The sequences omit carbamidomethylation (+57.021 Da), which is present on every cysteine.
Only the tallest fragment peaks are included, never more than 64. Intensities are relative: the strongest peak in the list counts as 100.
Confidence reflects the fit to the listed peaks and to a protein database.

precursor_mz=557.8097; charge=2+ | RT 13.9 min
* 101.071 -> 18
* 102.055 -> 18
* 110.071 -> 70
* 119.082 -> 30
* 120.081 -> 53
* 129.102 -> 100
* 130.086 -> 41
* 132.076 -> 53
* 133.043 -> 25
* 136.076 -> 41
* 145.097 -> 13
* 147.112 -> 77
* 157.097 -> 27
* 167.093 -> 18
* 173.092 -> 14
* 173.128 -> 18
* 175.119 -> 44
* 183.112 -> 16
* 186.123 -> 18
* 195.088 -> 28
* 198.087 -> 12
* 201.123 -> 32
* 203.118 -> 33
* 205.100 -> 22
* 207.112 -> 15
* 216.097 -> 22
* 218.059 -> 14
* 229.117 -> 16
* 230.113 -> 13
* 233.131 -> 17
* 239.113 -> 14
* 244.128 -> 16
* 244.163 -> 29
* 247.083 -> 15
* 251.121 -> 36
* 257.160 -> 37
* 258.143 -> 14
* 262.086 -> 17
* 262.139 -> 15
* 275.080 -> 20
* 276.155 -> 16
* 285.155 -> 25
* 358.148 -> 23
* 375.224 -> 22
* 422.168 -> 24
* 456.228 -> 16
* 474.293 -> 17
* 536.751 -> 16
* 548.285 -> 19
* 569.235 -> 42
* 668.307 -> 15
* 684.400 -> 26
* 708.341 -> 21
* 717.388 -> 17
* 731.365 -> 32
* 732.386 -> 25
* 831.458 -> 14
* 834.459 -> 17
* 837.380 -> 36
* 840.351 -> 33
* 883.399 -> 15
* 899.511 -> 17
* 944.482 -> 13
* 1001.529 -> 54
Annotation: 147.112 (y1 +K), 276.155 (y2 +E), 375.224 (y3 +V), 474.293 (y4 +V), 1001.529 (y9), 229.117 (b2 +ID), 129.102 (y1-H2O), 130.086 (y1-NH3), 684.400 (y6-NH3), 201.123 (a2), 258.143 (a3), 101.071 (immonium Q), 102.055 (immonium E)
Assignment: IDGQQVVVEK (99%)
Calculated monoisotopic mass: 1113.6030 Da | Precursor mass error: +1.7 ppm | Explained intensity: 27% | Cleavages seen: 6 of 9 | Precursor neutral mass: 1113.605 Da | Order not fixed by the main ion series: G3-V6

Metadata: The material is from Arabidopsis thaliana. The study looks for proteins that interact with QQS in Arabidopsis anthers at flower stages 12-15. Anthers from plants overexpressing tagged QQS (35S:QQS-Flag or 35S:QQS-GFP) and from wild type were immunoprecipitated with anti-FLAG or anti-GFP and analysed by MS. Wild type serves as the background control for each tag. Protein digestion was performed with trypsin. Spectra were acquired by HCD fragmentation; the instrument was LTQ.